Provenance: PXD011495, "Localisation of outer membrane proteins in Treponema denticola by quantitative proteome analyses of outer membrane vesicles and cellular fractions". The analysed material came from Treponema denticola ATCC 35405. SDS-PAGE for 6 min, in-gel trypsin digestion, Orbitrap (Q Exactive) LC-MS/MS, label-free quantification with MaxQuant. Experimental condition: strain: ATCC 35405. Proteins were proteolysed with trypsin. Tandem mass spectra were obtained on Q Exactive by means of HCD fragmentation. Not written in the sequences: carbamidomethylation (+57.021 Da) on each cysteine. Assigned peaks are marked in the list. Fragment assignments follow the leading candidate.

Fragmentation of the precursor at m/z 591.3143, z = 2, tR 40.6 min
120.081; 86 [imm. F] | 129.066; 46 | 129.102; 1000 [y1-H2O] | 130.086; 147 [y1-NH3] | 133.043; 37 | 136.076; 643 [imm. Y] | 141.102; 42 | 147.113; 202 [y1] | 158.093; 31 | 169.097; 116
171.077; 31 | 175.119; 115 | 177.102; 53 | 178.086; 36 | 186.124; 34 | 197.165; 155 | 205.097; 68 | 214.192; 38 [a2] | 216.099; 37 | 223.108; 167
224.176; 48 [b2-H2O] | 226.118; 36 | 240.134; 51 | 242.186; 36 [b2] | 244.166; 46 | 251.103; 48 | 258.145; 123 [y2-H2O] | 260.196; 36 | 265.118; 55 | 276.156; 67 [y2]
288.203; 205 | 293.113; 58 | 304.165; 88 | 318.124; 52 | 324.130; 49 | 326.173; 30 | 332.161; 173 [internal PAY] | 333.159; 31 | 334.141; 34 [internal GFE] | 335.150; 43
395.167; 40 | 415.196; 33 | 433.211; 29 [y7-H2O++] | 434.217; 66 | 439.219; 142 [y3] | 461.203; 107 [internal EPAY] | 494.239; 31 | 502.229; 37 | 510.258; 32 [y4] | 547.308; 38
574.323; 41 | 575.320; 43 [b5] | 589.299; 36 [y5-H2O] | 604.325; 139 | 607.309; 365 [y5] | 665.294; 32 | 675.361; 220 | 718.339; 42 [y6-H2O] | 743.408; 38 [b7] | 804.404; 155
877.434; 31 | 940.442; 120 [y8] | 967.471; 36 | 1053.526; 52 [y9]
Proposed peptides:
1) KIGFEPAYEK, probability 99%
Mods: none
Monoisotopic mass: 1180.6128 Da
Share of listed intensity explained: 57%
Cleavages seen: 7 of 9
Order not fixed by the main ion series: G3-E5
Looks chimeric with: GASYEAGIVCR/2 at m/z 591.78, with b2 129.066, y1 175.119, b3 216.099, y2 335.150, y3 434.217, y5 604.325, y6 675.361, y7 804.404, y8 967.471